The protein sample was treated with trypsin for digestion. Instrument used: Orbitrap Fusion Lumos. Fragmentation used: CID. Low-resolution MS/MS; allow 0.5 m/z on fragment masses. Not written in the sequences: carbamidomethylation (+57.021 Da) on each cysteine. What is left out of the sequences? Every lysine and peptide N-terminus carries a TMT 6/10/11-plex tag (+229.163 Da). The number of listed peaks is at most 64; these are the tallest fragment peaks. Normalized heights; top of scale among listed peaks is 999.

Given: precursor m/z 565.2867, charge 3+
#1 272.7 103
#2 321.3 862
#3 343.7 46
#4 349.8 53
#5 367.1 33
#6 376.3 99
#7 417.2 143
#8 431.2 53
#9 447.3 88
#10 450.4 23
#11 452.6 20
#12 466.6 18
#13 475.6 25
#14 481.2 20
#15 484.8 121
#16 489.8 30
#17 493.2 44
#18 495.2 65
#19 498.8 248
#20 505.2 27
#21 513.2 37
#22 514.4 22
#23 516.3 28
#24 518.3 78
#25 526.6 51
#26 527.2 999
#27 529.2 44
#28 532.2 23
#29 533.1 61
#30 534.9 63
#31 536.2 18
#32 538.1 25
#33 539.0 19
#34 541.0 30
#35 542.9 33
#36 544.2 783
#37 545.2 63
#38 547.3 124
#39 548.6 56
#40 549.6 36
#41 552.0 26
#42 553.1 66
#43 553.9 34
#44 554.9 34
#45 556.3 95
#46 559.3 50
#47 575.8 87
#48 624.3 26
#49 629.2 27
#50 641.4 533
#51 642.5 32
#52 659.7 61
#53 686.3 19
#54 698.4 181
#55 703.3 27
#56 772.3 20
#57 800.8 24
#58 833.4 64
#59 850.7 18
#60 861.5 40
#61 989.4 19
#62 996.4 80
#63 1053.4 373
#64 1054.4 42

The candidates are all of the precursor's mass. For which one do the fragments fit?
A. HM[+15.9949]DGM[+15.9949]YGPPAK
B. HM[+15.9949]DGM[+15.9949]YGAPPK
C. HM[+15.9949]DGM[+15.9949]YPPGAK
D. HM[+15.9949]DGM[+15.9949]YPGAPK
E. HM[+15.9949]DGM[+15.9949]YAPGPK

Answer: A

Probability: 99%
Assigned peaks:
- y_1, 376.3
- y_2, 447.3
- y_3, 544.2
- y_3 2+, 272.7
- y_4, 641.4
- y_4 2+, 321.3
- y_5, 698.4
- y_5 2+, 349.8
- y_6, 861.5
- y_6 2+, 431.2
- b_3, 629.2
- b_4, 686.3
- b_5, 833.4
- b_5 2+, 417.2
- b_6, 996.4
- b_6 2+, 498.8
- b_7, 1053.4
- b_7 2+, 527.2
- b_8 2+, 575.8
- y_3 isotope, 545.2
- y_4 isotope, 642.5
- b_7 isotope, 1054.4